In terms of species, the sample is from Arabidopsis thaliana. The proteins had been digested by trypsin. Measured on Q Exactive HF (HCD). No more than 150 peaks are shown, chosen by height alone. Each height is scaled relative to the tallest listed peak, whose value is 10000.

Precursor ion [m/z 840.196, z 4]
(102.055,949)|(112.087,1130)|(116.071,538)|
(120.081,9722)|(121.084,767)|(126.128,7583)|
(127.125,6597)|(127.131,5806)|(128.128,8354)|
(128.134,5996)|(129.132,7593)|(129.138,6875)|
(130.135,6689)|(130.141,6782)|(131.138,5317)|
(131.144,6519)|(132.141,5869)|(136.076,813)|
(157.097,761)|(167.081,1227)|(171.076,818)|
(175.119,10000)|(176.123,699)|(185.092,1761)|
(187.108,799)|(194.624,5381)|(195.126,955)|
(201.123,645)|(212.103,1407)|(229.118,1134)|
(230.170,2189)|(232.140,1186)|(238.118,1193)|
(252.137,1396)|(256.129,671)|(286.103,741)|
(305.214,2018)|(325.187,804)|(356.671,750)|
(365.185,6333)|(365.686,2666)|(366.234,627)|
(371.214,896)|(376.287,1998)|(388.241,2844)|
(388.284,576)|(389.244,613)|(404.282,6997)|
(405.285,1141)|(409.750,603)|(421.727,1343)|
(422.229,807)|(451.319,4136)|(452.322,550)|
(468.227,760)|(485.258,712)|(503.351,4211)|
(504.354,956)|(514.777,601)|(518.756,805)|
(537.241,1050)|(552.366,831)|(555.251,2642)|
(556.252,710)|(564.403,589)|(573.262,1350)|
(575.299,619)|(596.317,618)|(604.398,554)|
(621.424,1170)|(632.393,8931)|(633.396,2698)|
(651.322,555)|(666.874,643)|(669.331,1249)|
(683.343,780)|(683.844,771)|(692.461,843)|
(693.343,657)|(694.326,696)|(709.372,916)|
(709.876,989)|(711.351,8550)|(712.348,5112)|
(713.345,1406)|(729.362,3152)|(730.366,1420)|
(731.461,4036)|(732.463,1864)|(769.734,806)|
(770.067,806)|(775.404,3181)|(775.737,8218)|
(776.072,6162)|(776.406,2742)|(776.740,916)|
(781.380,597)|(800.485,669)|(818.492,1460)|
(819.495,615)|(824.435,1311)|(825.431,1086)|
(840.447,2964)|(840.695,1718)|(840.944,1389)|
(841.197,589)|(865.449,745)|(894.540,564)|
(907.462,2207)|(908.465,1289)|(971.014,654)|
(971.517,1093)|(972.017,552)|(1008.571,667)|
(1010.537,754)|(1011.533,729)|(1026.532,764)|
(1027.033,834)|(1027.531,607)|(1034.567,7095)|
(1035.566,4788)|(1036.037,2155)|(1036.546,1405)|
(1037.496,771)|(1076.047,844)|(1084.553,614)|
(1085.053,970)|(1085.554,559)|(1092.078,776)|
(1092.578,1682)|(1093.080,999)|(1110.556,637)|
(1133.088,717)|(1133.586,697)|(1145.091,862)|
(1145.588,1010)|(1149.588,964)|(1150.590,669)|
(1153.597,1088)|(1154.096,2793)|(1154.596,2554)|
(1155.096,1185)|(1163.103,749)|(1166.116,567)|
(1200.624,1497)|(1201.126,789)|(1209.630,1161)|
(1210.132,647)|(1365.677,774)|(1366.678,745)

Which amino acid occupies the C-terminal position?
R (arginine).

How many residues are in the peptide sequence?
28 residues.

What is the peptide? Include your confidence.
[+304.2071]-VVEVSTDPSAPSRPVDELFSVIPEDGRR
Confidence in the match: 0.99

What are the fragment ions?
imm. E at 102.055, imm. R-17 at 112.087, imm. F at 120.081, imm. F isotope at 121.084, reporter ion at 126.128, reporter ion at 127.125, reporter ion at 127.131, reporter ion at 128.128, reporter ion at 128.134, reporter ion at 129.132, reporter ion at 129.138, reporter ion at 130.135, reporter ion at 130.141, reporter ion at 131.138, reporter ion at 131.144, reporter ion at 132.141, internal-PS-28 at 157.097, internal-PS-18 at 167.081, y1 at 175.119, y1 isotope at 176.123, internal-PS at 185.092, internal-VS at 187.108, y3(2+) at 194.624, y3(2+) isotope at 195.126, internal-VE-28 at 201.123, internal-VE at 229.118, internal-PSA-18 at 238.118, y4(2+) at 252.137, internal-PSA at 256.129, tag ion at 305.214, y6-17(2+) at 356.671, y6(2+) at 365.185, y6(2+) isotope at 365.686, y3-17 at 371.214, a1 at 376.287, y3 at 388.241, y3 isotope at 389.244, b1 at 404.282, b1 isotope at 405.285, y7(2+) at 421.727, y7(2+) isotope at 422.229, y4-18 at 485.258, b2 at 503.351, b2 isotope at 504.354, y9(2+) at 514.777, internal-PEDGR at 555.251, internal-PEDGR isotope at 556.252, internal-PSAPSR at 596.317, a3 at 604.398, b3 at 632.393, b3 isotope at 633.396, y12(2+) at 709.372, y12(2+) isotope at 709.876, y6-18 at 711.351, y6-18 isotope at 712.348, y6-18 2nd isotope at 713.345, y6 at 729.362, y6 isotope at 730.366, b4 at 731.461, b4 isotope at 732.463, y21(3+) at 775.404, y21(3+) isotope at 775.737, y21(3+) 2nd isotope at 776.072, y21(3+) 3rd isotope at 776.406, b5-18 at 800.485, b5 at 818.492, b5 isotope at 819.495, y7-18 at 824.435, y7-18 isotope at 825.431, b16(2+) at 971.014, b16(2+) isotope at 971.517, b16(2+) 2nd isotope at 972.017, y9-18 at 1010.537, y9-18 isotope at 1011.533, b17-18(2+) at 1026.532, b17-18(2+) isotope at 1027.033, b17-18(2+) 2nd isotope at 1027.531, b7 at 1034.567, b7 isotope at 1035.566, b18(2+) at 1092.078, b18(2+) isotope at 1092.578, b18(2+) 2nd isotope at 1093.080, y21-18(2+) at 1153.597, y21-17(2+) at 1154.096, y21-17(2+) isotope at 1154.596, y21-17(2+) 2nd isotope at 1155.096

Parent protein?
Protein PLASTID TRANSCRIPTIONALLY ACTIVE 16, chloroplastic (PTAC16, Q9STF2), residues 319 to 346; it is shared, with other genes numbering 1.

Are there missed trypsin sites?
1 left uncut: after R27.